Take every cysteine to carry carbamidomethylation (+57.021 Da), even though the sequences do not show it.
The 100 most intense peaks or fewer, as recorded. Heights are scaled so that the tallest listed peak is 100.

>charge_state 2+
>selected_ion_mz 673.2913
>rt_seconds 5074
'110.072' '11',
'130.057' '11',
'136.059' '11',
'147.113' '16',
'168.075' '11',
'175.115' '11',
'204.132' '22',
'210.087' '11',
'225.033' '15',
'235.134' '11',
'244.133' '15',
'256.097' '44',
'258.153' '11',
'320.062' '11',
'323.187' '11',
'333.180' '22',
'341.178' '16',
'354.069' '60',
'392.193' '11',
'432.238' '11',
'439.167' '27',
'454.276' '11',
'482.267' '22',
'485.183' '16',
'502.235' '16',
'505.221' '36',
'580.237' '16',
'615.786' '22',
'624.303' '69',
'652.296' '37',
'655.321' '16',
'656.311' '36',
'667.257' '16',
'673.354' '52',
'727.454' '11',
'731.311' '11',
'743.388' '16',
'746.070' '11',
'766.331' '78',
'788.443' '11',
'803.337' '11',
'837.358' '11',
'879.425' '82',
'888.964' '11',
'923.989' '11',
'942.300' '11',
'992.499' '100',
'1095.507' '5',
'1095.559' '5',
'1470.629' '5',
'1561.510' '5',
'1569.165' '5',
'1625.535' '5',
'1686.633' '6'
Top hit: S[+79.9663]GEILNFGDEGK (90%)
PTMs: phosphorylation on S1 | Calculated monoisotopic mass: 1344.5599 Da | Precursor error: +6.1 ppm | Backbone bonds with an ion: 9 of 11 | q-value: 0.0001 | From protein: Transcription factor MYC2 (MYC2, Q39204) | Residues: 363-374 | Organism: Arabidopsis thaliana
Peak assignments:
147.113	y1
204.132	y2
225.033	b2
256.097	b3-98
333.180	y3
354.069	b3
482.267	b5-98
505.221	y5
580.237	b5
624.303	prec-98^2+
652.296	y6
743.388	b7-98
766.331	y7
879.425	y8
992.499	y9

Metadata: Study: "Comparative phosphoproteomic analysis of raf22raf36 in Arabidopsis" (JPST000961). Sample from Arabidopsis thaliana. The study examines how the Raf-like kinases Raf36 and Raf22, which act downstream of SnRK2 kinases, shape abscisic acid (ABA) signalling in Arabidopsis. Phosphoproteomes of wild-type and raf22raf36-1 double mutant plants were compared to find proteins phosphorylated downstream of these kinases. Cleaved with trypsin. Tandem mass spectra were obtained on TripleTOF 5600.